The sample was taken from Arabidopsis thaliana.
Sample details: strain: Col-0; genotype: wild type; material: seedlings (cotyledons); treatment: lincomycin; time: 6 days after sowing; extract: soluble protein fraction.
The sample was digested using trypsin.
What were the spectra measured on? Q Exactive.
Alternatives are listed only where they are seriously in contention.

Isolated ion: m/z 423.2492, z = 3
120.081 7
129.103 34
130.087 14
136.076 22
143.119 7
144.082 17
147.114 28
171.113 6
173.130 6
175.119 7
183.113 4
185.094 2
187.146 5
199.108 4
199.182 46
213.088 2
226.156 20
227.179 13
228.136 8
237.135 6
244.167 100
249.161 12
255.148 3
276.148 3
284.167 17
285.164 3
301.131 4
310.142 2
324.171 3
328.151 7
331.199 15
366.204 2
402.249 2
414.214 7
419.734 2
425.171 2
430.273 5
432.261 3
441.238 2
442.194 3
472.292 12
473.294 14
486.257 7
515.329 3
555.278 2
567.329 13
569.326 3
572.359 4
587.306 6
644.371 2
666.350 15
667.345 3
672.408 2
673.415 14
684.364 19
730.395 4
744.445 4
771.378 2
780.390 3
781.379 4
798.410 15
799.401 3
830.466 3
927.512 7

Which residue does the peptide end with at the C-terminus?
That is lysine (K).

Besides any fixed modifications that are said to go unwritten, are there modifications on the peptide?
Modifications to report: none.

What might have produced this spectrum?
LLNPTELKDPK, 95%

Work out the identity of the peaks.
y2: 244.167
a2: 199.182
y1-H2O: 129.103
y1: 147.114
y2-H2O: 226.156
internal PTELKD: 684.364
y1-NH3: 130.087
b2: 227.179
internal PTE: 328.151
internal ELKD: 486.257
y8: 927.512
y7: 830.466
internal NPTE: 442.194
internal PTE-H2O: 310.142
internal PTEL: 441.238

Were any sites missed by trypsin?
It contains 1, located after K8.

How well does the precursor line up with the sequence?
theoretical_mz=423.2467; error=+5.8 ppm.

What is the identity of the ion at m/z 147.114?
Assignment for m/z 147.114: y1, i.e. the last residue (K), charge 1+.

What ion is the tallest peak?
m/z 244.167 is due to y2, that is, the last 2 residues (PK), charge 1+.